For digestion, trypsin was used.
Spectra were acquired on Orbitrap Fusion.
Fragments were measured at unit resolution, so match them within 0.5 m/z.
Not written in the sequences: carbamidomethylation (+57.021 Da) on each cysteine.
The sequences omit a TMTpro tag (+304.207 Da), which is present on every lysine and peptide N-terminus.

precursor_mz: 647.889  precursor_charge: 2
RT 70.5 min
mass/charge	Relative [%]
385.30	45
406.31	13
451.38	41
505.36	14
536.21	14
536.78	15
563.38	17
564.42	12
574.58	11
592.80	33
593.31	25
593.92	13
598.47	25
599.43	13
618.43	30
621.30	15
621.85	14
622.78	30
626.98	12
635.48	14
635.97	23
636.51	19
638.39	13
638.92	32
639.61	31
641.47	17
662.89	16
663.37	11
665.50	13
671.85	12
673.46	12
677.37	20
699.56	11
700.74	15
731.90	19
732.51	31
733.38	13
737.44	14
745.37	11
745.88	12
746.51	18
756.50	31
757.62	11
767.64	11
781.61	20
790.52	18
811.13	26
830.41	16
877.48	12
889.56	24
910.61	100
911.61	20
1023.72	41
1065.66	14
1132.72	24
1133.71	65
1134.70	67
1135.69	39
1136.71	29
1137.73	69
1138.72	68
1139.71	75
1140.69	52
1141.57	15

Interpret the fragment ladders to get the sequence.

The uncharged mass of the precursor at m/z 647.889 (2+) is 1293.763 Da.

In the y series, reading runs from the C-terminus and begins at water plus a proton (19.018):
y ion 385.30: +366.28 = an open gap
y ion 677.37: +292.07 = a gap (could be E + Y, in either order)
y ion 790.52: +113.15 = L/I
y ion 889.56: +99.04 = V
End of the y ladder to MH+: 405.21 = T with the terminal +304.21

The b ions, taken from the N-terminus, build up from a proton (1.007):
b1 406.31: +405.30 = T with the terminal +304.21
b2 505.36: +99.05 = V
b3 618.43: +113.07 = L/I
b4 781.61: +163.18 = Y
b5 910.61: +129.00 = E
b6 1023.72: +113.11 = L/I
End of the b ladder to MH+ - H2O: 253.04 = a gap (could be P + R, in either order)

Result: TVLYEL[253.04], incomplete where a mass is shown. L is written for L/I.

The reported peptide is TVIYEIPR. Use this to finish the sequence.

PR accounts for the 253.04 gap (calc. 253.154).
Whole peptide: calculated 1293.762 Da, measured 1293.763.

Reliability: very high
Peak labels:
385.30 → y3
406.31 → b1
505.36 → b2
618.43 → b3
638.92 → prec-H2O(2+)
677.37 → y5
781.61 → b4
790.52 → y6
889.56 → y7
910.61 → b5
911.61 → b5 M+1
1023.72 → b6